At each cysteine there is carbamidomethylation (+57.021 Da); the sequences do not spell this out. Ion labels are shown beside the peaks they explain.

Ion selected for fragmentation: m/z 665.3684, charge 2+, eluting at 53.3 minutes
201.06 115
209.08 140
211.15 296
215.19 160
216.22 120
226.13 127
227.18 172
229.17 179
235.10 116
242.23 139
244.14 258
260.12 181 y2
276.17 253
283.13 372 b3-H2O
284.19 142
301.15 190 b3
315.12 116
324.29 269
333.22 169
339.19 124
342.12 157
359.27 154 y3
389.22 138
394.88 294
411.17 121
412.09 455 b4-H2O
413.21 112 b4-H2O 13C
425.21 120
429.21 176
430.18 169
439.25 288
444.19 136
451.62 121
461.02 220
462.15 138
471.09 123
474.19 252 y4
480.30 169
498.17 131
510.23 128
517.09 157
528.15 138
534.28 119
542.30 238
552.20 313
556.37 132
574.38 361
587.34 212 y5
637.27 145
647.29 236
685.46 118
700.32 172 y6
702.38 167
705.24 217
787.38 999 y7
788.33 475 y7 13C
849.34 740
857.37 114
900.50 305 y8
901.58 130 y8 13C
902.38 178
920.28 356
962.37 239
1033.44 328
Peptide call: EGNEISLIDVLK
Posterior probability: 99%
Competing matches: nothing close
Formula: C58H100N14O21
Theoretical neutral mass: 1328.7187 Da
Species: Bacillus subtilis
Observed mass: 1328.722 Da
Order taken from the database: E1-N3, L11-K12

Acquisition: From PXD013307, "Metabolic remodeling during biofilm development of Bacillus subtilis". The biological source of the sample is Bacillus subtilis subsp. subtilis NCIB 3610 = ATCC 6051 = DSM 10. Recorded for this sample: strain: NCIB 3610; material: pellicle biofilm cells; time: 32 h. Protease used: trypsin. Note that fragmentation was by HCD. Fragment m/z values are accurate only to about 0.5.